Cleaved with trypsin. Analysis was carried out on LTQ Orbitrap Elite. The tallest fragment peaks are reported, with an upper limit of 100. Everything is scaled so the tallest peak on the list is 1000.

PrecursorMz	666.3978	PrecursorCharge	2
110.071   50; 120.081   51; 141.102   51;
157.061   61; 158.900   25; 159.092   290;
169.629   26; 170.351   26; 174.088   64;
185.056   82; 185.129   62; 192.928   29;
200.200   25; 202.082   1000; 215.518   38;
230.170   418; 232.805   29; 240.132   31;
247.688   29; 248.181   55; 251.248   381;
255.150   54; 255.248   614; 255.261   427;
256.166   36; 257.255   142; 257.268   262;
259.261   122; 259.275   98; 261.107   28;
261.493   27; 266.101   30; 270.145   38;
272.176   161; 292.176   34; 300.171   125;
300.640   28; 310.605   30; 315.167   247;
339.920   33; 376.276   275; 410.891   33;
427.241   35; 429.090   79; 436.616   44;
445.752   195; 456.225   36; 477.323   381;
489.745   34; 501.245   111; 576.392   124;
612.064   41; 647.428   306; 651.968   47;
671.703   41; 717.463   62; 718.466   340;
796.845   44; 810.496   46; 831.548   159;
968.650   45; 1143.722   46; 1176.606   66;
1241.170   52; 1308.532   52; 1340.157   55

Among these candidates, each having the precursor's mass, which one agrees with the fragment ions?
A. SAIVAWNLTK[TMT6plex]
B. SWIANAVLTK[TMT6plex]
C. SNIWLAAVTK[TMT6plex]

Result: C, SNIWLAAVTK[TMT6plex].

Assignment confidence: 99%
Peak identities:
mz,ion
159.092,W immonium
174.088,a2
185.056,b2-NH3
185.129,LA internal
202.082,b2
230.170,cleaved tag
256.166,LAA internal
272.176,IW-CO internal
300.171,IW internal
315.167,b3
376.276,y1
477.323,y2
501.245,b4
576.392,y3
647.428,y4
718.466,y5
831.548,y6